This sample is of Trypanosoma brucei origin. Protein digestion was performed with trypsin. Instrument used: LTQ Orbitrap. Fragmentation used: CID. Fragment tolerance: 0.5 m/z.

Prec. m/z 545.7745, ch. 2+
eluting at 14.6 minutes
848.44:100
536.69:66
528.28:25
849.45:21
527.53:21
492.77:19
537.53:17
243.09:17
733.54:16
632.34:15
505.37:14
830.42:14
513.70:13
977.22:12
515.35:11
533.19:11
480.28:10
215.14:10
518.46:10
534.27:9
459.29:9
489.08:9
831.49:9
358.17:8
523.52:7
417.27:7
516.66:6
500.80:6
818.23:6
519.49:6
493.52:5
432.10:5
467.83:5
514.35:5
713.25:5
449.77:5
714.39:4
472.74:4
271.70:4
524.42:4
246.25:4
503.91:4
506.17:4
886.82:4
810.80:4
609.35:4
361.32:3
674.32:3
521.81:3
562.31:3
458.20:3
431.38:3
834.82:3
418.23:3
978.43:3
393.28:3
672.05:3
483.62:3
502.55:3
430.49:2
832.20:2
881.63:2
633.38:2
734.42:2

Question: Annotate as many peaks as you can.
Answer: 215.14 (a2) | 243.09 (b2) | 246.25 (y2) | 358.17 (b3) | 417.27 (y4) | 459.29 (b4) | 480.28 (y9-H2O++) | 518.46 (y5) | 536.69 (p-H2O++) | 632.34 (y6) | 633.38 (y6 M+1) | 674.32 (b6) | 713.25 (b7-H2O) | 733.54 (y7) | 734.42 (y7 M+1) | 830.42 (y8-H2O) | 831.49 (y8-H2O M+1) | 848.44 (y8) | 849.45 (y8 M+1)

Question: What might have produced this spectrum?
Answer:
1) IEDTNTGNVK (99%)

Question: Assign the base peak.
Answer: Assignment for m/z 848.44: y8, i.e. the last 8 residues (DTNTGNVK), charge 1+.

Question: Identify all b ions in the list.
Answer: b2, b3, b4 and b6.

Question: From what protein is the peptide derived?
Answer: Cytosolic nonspecific dipeptidase, putative (Tb10.389.1480, Q389B7), residues 248 to 257.